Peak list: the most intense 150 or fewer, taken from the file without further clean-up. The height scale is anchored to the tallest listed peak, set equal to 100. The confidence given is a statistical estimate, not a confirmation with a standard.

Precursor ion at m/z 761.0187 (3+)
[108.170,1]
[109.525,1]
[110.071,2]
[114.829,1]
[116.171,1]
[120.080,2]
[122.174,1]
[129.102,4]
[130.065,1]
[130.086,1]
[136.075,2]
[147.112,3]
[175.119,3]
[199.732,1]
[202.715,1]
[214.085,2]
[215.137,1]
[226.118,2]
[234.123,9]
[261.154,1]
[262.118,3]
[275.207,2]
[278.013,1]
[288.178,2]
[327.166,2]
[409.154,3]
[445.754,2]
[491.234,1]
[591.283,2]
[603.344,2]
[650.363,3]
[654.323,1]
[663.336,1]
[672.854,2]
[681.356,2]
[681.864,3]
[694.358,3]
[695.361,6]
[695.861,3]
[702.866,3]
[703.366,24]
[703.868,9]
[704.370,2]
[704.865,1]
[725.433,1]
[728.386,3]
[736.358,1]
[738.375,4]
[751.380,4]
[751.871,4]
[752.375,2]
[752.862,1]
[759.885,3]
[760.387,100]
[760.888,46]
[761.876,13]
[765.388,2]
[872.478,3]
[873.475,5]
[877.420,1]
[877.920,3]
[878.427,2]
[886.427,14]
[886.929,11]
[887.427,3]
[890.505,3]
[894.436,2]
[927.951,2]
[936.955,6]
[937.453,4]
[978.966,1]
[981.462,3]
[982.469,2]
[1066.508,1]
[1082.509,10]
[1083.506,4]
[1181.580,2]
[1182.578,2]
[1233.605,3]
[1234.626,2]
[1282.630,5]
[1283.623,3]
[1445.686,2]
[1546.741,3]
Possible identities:
1. NFM(+15.99)TPQTYTVTSEDGQW(+3.99)KK | 0.85
PTMs: oxidation on M3 and oxidation to kynurenine on W17
Precursor error: -1.1 ppm
Backbone bonds with an ion: 14 of 18
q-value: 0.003
Precursor neutral mass: 2280.034 Da
Order not shown by the fragments: N1-F2, P5-Q6, G15-W17
Marked peaks: 147.11 = y1, 275.21 = y2, 650.36 = y5, 765.39 = y6, 894.44 = y7, 981.46 = y8, 491.23 = y8^2+, 1082.51 = y9, 1181.58 = y10, 1282.63 = y11, 1445.69 = y12, 1546.74 = y13, 886.43 = y15^2+, 936.96 = y16^2+, 262.12 = b2, 409.15 = b3, 129.10 = y1-H2O, 130.09 = y1-NH3, 877.92 = y15-NH3^2+, 927.95 = y16-H2O^2+, 234.12 = a2, 226.12 = int PQ, 327.17 = int TPQ, 120.08 = F immonium, 136.08 = Y immonium, 878.43 = y15-NH3^2+ iso1, 886.93 = y15^2+ iso1, 887.43 = y15^2+ iso2, 937.45 = y16^2+ iso1, 982.47 = y8 iso1, 1083.51 = y9 iso1, 1182.58 = y10 iso1, 1283.62 = y11 iso1

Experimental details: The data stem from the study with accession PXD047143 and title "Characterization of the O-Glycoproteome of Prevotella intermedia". Origin (species): Prevotella intermedia ATCC 25611 = DSM 20706. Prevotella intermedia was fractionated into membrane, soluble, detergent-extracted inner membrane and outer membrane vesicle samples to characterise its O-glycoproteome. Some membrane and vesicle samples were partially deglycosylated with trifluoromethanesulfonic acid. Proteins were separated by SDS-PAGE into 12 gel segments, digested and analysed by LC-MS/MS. Protease: trypsin. The instrument in this experiment was Orbitrap Fusion Lumos.